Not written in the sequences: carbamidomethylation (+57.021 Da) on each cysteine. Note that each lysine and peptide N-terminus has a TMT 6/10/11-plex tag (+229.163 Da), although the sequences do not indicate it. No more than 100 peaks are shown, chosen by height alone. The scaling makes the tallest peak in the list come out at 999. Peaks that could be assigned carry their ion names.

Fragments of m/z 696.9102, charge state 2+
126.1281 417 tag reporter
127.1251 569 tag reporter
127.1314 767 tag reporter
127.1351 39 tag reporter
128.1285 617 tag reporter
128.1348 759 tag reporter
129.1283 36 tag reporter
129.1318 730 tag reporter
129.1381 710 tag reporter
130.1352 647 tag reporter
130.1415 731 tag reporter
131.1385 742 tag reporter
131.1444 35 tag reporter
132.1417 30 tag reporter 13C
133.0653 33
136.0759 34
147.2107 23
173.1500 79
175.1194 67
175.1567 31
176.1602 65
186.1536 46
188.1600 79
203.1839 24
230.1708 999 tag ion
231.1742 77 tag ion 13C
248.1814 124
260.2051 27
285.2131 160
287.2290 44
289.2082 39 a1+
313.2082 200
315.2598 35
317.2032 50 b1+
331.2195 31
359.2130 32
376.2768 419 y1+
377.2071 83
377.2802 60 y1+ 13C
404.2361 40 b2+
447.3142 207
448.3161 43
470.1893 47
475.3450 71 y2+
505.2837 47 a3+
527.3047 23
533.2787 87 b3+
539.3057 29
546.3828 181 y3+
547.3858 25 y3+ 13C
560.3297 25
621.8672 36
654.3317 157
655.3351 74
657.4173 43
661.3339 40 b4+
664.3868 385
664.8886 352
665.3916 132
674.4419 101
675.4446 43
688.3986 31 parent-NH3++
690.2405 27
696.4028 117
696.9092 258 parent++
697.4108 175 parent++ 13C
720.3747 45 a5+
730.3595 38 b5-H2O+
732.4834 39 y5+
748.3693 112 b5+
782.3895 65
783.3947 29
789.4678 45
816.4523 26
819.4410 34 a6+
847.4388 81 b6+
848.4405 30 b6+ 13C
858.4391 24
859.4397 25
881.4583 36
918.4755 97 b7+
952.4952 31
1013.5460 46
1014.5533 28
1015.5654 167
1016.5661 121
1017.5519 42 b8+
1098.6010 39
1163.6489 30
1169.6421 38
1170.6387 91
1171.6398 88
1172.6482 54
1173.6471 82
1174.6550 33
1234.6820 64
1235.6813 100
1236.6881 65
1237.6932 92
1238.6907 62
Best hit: SSEQSVAVK
Match confidence: almost certain, 99%
Chemical formula: C54[13C]8H107N13[15N]2O20
Calculated monoisotopic mass: 1391.8026 Da
Intensity explained: 69%
Cleavages seen: 8 of 8
From protein: Brain acid soluble protein 1 (Basp1, Q91XV3)
Organism: Mus musculus
Observed mass: 1391.806 Da

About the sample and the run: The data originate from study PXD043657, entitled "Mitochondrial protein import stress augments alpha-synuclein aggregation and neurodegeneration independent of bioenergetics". The material is from Mus musculus. Sample details: material: spinal cord, Triton X-100 insoluble fraction; extract: 0.5% Triton X-100 insoluble fraction. Proteins were cut into peptides with trypsin. Acquisition instrument: Orbitrap Fusion Lumos.